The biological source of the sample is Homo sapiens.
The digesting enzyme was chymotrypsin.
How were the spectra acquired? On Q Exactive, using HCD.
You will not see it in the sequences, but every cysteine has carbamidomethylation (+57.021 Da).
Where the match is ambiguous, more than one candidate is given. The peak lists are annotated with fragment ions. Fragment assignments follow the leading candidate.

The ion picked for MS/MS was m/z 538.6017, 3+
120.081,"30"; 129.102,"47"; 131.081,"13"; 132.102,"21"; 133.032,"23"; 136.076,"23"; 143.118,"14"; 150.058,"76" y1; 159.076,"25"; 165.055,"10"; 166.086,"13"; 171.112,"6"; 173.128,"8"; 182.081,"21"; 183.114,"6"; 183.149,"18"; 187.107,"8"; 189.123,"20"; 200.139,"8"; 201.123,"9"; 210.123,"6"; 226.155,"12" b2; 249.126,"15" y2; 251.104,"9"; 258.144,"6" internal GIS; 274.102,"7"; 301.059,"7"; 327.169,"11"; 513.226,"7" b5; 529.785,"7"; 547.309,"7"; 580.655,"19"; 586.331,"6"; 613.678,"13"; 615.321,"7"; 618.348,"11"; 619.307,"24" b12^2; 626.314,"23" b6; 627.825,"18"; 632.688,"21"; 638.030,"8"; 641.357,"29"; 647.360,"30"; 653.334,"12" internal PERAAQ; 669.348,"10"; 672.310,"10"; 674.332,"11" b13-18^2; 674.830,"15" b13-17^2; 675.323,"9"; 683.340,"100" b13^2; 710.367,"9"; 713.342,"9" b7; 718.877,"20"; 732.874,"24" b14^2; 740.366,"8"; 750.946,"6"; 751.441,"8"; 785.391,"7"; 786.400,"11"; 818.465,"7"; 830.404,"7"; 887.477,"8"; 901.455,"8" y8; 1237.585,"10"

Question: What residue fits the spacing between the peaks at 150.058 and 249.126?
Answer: Gap: 99.068 | Match: valine (V) | Residue mass: 99.068

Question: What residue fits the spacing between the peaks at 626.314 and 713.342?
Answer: The match is serine (S): gap 87.028, residue mass 87.032.

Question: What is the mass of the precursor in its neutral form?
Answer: 1612.783 Da, found by subtracting 1.00728 from the m/z and multiplying the difference by 3.

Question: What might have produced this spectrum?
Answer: {"KPDDGISPERAAQVM": "very strong"}